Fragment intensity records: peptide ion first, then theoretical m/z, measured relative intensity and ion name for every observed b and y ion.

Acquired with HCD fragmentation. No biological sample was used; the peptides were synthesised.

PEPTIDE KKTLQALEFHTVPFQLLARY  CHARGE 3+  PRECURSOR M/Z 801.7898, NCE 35
129.102; 54 (b2^2+) | 182.081; 9 (y1) | 257.197; 20 (b2) | 338.182; 5 (y2) | 358.245; 3 (b3) | 409.219; 5 (y3) | 471.329; 3 (b4) | 504.287; 9 (y8^2+)
522.303; 8 (y4) | 530.313; 2 (b9^2+) | 553.821; 1 (y9^2+) | 598.843; 17 (b10^2+) | 635.388; 11 (y5) | 649.367; 17 (b11^2+) | 670.425; 4 (b6) | 672.875; 3 (y11^2+)
698.901; 6 (b12^2+) | 747.427; 2 (b13^2+) | 763.446; 10 (y6) | 783.509; 3 (b7) | 810.930; 1 (y13^2+) | 867.472; 1 (y14^2+) | 902.991; 2 (y15^2+) | 910.515; 8 (y7)
912.551; 7 (b8) | 967.020; 1 (y16^2+) | 1007.567; 100 (y8) | 1023.562; 5 (y17^2+) | 1059.620; 8 (b9) | 1074.086; 5 (y18^2+) | 1106.636; 13 (y9) | 1138.134; 4 (y19^2+)
1196.679; 1 (b10) | 1207.683; 15 (y10) | 1344.742; 4 (y11) | 1396.795; 1 (b12) | 1491.811; 1 (y12)

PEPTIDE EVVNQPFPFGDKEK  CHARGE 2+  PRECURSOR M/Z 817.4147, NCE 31
147.113; 3 (y1) | 229.118; 31 (b2) | 276.155; 4 (y2) | 328.187; 10 (b3) | 404.250; 8 (y3) | 410.714; 1 (y7^2+) | 442.230; 8 (b4) | 519.277; 3 (y4)
532.774; 3 (y9^2+) | 570.288; 11 (b5) | 576.299; 11 (y5) | 653.825; 5 (y11^2+) | 703.359; 11 (y12^2+) | 723.367; 5 (y6) | 752.893; 4 (y13^2+) | 820.420; 61 (y7)
967.488; 11 (y8) | 1064.541; 100 (y9) | 1306.643; 14 (y11) | 1405.711; 4 (y12)

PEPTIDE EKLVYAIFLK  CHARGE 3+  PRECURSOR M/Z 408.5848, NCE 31
147.113; 71 (y1) | 258.145; 17 (b2) | 260.197; 64 (y2) | 260.678; 2 (y4^2+) | 371.229; 17 (b3) | 407.265; 100 (y3) | 470.297; 18 (b4) | 520.349; 42 (y4)
591.386; 54 (y5) | 633.361; 3 (b5) | 704.398; 9 (b6) | 754.450; 9 (y6)

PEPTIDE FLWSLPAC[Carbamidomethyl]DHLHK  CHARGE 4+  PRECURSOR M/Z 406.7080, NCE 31
147.113; 42 (y1) | 261.160; 76 (b2) | 284.172; 48 (y2) | 326.492; 32 (y8^3+) | 397.256; 16 (y3) | 405.190; 16 (y6^2+) | 440.708; 41 (y7^2+) | 447.239; 27 (b3)
489.235; 100 (y8^2+) | 534.271; 70 (b4) | 649.342; 16 (y5) | 809.372; 41 (y6) | 880.409; 52 (y7)

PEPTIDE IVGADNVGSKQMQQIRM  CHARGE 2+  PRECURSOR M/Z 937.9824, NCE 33
213.160; 8 (b2) | 270.181; 13 (b3) | 306.159; 16 (y2) | 547.302; 9 (y4) | 669.357; 13 (b7) | 675.361; 15 (y5) | 710.363; 26 (y12^2+) | 767.877; 10 (y13^2+)
803.395; 12 (y14^2+) | 806.401; 28 (y6) | 831.906; 48 (y15^2+) | 881.440; 26 (y16^2+) | 934.460; 26 (y7) | 1062.555; 12 (y8) | 1149.587; 16 (y9) | 1206.608; 100 (y10)
1305.677; 20 (y11) | 1662.805; 11 (y15)

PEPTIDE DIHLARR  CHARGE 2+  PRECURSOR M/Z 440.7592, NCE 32
175.119; 61 (y1) | 326.704; 62 (y5^2+) | 366.177; 29 (b3) | 383.246; 100 (y6^2+) | 515.341; 19 (y4)

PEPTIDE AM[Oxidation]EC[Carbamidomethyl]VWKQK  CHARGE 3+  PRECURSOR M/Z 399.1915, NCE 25
147.113; 10 (y1) | 219.080; 9 (b2) | 275.171; 10 (y2) | 295.176; 2 (y4^2+) | 344.711; 4 (y5^2+) | 348.122; 3 (b3) | 403.266; 20 (y3) | 424.726; 15 (y6^2+)
489.247; 78 (y7^2+) | 508.153; 6 (b4) | 562.765; 100 (y8^2+) | 589.346; 29 (y4) | 607.221; 4 (b5) | 688.414; 10 (y5) | 793.301; 1 (b6) | 848.445; 7 (y6)

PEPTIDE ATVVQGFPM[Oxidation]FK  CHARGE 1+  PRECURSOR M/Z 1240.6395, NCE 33
294.181; 13 (y2) | 371.229; 8 (b4) | 538.269; 100 (y4) | 556.309; 7 (b6) | 685.338; 15 (y5) | 703.377; 9 (b7) | 742.359; 17 (y6) | 870.418; 5 (y7)
969.486; 6 (y8)

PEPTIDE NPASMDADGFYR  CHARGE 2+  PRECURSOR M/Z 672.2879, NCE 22
175.119; 10 (y1) | 212.103; 49 (b2) | 283.140; 28 (b3) | 338.182; 7 (y2) | 370.172; 18 (b4) | 487.705; 3 (y8^2+) | 542.272; 25 (y4) | 566.740; 11 (y10^2+)
615.266; 96 (y11^2+) | 616.240; 4 (b6) | 657.299; 22 (y5) | 728.336; 28 (y6) | 802.304; 3 (b8) | 843.363; 60 (y7) | 974.404; 44 (y8) | 1061.436; 100 (y9)
1132.473; 29 (y10)